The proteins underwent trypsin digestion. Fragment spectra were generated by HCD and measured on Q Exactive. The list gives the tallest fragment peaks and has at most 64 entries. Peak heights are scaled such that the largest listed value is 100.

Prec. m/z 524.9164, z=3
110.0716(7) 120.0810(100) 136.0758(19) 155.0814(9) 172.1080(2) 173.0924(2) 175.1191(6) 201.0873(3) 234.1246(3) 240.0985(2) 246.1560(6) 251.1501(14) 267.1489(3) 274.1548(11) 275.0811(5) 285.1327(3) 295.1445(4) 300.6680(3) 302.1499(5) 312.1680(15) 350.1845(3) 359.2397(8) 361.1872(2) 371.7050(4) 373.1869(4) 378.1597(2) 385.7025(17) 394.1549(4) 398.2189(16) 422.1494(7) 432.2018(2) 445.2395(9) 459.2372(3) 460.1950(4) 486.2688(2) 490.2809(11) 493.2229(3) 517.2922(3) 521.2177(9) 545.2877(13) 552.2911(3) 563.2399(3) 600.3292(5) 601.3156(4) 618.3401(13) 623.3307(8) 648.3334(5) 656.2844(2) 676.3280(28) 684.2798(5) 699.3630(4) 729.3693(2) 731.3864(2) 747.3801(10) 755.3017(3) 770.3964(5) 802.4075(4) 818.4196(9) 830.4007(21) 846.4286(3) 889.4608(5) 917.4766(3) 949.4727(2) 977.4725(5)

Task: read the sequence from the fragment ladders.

In neutral form, the 3+ precursor at m/z 524.9164 has a mass of 1571.727 Da.

y series read C-terminus first; origin at water plus a proton (19.018):
y1 175.1191: +156.1013 = R
y2 246.1560: +71.0369 = A
y3 359.2397: +113.0837 = L/I
y4 490.2809: +131.0412 = M
y5 618.3401: +128.0592 = Q
y6 747.3801: +129.0400 = E
y7 818.4196: +71.0395 = A
y8 889.4608: +71.0412 = A
How far from the last y ion to MH+? 683.27 = an unresolved gap

For the b series, read from the N-terminus and start from a proton (1.007):
b(n) 275.0811: +274.0738 = a gap that may be C(+57.02) + N (this step gives no order)
b(n) 422.1494: +147.0683 = F
b(n) 521.2177: +99.0683 = V
b(n) 684.2798: +163.0621 = Y

These singly charged ions give only part of the sequence: (274.0738 Da)FVYAAEQMLAR. Mass does not tell L from I, so L stands for either.

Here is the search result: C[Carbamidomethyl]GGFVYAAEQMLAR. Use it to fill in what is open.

274.0738 = C[Carbamidomethyl]GG (calculated 274.074)
Its calculated mass is 1571.722 Da, and the precursor gives 1571.727.

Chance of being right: 0.99
Fragment assignments:
mz,ion
175.1191,y1
246.1560,y2
359.2397,y3
490.2809,y4
618.3401,y5
747.3801,y6
818.4196,y7
889.4608,y8
275.0811,b3
422.1494,b4
521.2177,b5
684.2798,b6
601.3156,y5-NH3
729.3693,y6-H2O
394.1549,a4
493.2229,a5
656.2844,a6
173.0924,int AE-CO
201.0873,int AE
361.1872,int GGFV
120.0810,imm. F
136.0758,imm. Y